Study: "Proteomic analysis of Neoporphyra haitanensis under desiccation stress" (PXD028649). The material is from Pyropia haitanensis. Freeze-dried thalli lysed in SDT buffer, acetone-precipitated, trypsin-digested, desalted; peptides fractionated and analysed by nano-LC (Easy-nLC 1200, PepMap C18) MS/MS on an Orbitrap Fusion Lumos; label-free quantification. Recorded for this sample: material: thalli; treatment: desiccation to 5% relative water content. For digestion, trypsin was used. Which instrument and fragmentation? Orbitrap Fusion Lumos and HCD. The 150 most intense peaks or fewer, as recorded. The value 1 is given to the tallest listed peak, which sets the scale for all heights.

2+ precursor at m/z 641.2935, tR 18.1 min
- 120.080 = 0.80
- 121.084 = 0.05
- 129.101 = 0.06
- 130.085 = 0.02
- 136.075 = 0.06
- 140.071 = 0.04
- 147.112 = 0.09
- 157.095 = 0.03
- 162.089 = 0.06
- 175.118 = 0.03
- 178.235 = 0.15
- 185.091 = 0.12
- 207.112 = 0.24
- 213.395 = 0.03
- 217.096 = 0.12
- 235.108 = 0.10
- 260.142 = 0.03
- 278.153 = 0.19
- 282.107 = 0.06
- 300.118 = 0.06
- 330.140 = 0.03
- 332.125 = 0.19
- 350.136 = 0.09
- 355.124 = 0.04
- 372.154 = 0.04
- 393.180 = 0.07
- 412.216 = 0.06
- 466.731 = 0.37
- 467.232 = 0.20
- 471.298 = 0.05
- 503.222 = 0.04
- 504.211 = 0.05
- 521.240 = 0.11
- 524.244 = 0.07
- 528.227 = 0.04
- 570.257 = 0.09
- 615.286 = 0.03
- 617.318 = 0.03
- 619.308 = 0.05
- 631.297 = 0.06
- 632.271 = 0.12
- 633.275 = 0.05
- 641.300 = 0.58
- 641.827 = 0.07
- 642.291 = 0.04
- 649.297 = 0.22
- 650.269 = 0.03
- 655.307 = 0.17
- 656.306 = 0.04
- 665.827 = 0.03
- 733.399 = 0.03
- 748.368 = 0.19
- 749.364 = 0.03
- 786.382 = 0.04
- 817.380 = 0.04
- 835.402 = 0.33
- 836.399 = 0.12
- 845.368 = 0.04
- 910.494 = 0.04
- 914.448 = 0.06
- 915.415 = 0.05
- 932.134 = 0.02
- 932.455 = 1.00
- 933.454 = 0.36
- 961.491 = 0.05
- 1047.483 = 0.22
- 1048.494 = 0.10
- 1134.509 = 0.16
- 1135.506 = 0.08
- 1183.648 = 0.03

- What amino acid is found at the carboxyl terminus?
  K (lysine).

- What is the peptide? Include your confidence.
  FSDPSVQQDMK
Estimated confidence: confident, 99%
Could also be: none in contention

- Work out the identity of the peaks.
  120.080 F immonium, 121.084 F immonium isotope, 129.101 y1-H2O+, 130.085 y1-NH3+, 147.112 y1+, 185.091 internal PS, 207.112 a2+, 217.096 b2-H2O+, 235.108 b2+, 260.142 y2-H2O+, 278.153 y2+, 282.107 internal SDP-H2O, 300.118 internal SDP, 332.125 b3-H2O+, 350.136 b3+, 372.154 internal QQD, 393.180 y3+, 466.731 y8++, 467.232 y8++ isotope, 503.222 y4-H2O+, 504.211 y4-NH3+, 521.240 y4+, 524.244 y9++, 615.286 b6-H2O+, 631.297 y5-H2O+, 632.271 y5-NH3+, 633.275 y5-NH3+ isotope, 649.297 y5+, 655.307 internal PSVQQD, 656.306 internal PSVQQD isotope, 748.368 y6+, 817.380 y7-H2O+, 835.402 y7+, 836.399 y7+ isotope, 914.448 y8-H2O+, 915.415 y8-NH3+, 932.455 y8+, 933.454 y8+ isotope, 1047.483 y9+, 1048.494 y9+ isotope, 1134.509 y10+, 1135.506 y10+ isotope